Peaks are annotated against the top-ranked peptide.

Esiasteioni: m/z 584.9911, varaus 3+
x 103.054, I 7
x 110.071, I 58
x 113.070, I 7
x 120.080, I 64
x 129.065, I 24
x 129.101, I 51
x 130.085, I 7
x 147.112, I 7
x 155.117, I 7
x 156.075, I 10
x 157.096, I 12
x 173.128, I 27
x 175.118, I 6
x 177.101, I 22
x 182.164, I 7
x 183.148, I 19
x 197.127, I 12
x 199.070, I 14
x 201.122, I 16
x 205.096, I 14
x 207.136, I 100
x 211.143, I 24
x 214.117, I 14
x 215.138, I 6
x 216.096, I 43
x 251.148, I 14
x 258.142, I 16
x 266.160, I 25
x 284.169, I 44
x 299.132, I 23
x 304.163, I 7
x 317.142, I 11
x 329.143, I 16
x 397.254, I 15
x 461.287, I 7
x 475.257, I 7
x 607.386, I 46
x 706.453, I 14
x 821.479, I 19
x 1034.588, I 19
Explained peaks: [(147.112, "y1"), (284.169, "y2"), (397.254, "y3"), (607.386, "y5"), (706.453, "y6"), (821.479, "y7"), (1034.588, "y10"), (216.096, "b2"), (317.142, "b3"), (129.101, "y1-H2O"), (130.085, "y1-NH3"), (266.160, "y2-H2O"), (199.070, "b2-NH3"), (299.132, "b3-H2O"), (157.096, "internal VG"), (173.128, "internal TV-CO"), (177.101, "internal GF-CO"), (183.148, "internal PL-CO"), (197.127, "internal VP"), (201.122, "internal TV"), (205.096, "internal GF"), (211.143, "internal PL"), (214.117, "internal VGG"), (251.148, "internal IH"), (258.142, "internal TVG"), (304.163, "internal VGF"), (329.143, "internal GGVD"), (110.071, "H immonium"), (120.080, "F immonium")]
Proposed peptide: TNTVGFVGGVDVPLIHK [0.99]
Modifications: none | Formula: C80H129N21O23 | Calculated monoisotopic mass: 1751.9570 Da | Error: -3.2 ppm | Explained intensity: 78% | Residues the ladder does not order: T1-N2, V4-V7, G8-V10, P13-L14

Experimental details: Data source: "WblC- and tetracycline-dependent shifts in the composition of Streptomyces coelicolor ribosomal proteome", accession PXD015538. Organism: Streptomyces coelicolor A3(2). Protease used: trypsin. Spectra from Q Exactive, fragmentation method HCD.